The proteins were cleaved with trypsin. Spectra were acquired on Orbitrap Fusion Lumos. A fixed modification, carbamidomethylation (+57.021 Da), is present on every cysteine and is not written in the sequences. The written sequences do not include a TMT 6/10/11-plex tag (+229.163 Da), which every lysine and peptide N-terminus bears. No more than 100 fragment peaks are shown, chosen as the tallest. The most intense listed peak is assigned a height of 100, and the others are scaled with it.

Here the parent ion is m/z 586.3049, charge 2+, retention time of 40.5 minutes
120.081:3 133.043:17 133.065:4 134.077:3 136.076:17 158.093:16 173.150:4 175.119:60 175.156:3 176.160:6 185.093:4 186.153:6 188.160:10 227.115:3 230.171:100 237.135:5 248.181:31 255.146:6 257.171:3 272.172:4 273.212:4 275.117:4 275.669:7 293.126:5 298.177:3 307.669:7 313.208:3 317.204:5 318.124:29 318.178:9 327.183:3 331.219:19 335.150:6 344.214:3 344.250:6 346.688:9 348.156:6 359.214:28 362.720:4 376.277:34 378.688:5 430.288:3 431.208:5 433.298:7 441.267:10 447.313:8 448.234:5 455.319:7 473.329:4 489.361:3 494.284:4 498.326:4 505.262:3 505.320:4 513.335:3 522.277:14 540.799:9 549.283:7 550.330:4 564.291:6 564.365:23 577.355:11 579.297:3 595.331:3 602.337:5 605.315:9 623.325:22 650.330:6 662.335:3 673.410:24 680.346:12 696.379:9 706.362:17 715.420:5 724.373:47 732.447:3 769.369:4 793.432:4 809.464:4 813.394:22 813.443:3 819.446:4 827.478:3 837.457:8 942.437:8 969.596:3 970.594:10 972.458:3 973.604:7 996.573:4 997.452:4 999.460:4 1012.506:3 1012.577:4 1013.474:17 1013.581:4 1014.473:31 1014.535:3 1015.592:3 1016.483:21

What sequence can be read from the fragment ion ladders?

The neutral mass of the precursor (m/z 586.3049, 2+) is 1170.595 Da.

y ladder as read from the C-terminus, with water plus a proton (19.018) as the base:
y1 175.119: +156.101 = R
y2 335.150: +160.031 = C(+57.02)
y3 448.234: +113.084 = L/I
y4 549.283: +101.049 = T
y5 650.330: +101.047 = T
y6 813.394: +163.064 = Y
Going from the last y ion to the whole peptide (MH+): 358.21 = E with the terminal +229.16

Here is the b series, read from the N-terminus and starting from a proton (1.007):
b1 359.214: +358.207 = E with the terminal +229.16
b2 522.277: +163.063 = Y
b3 623.325: +101.048 = T
b4 724.373: +101.048 = T
b5 837.457: +113.084 = L/I
Beyond the last b ion, up to the whole peptide (MH+, less water): 316.13 = possibly C(+57.02) + R (order not shown)

The match is EYTTICR (calculated mass 1170.591 Da). Telling L from I takes more than these masses.

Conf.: confident
Annotation:
  133.043 C(cam) immonium
  136.076 Y immonium
  158.093 y1-NH3
  175.119 y1
  230.171 tag ion
  318.124 y2-NH3
  331.219 a1
  335.150 y2
  359.214 b1
  431.208 y3-NH3
  448.234 y3
  494.284 a2
  522.277 b2
  549.283 y4
  595.331 a3
  605.315 b3-H2O
  623.325 b3
  650.330 y5
  696.379 a4
  706.362 b4-H2O
  724.373 b4
  809.464 a5
  813.394 y6
  819.446 b5-H2O
  837.457 b5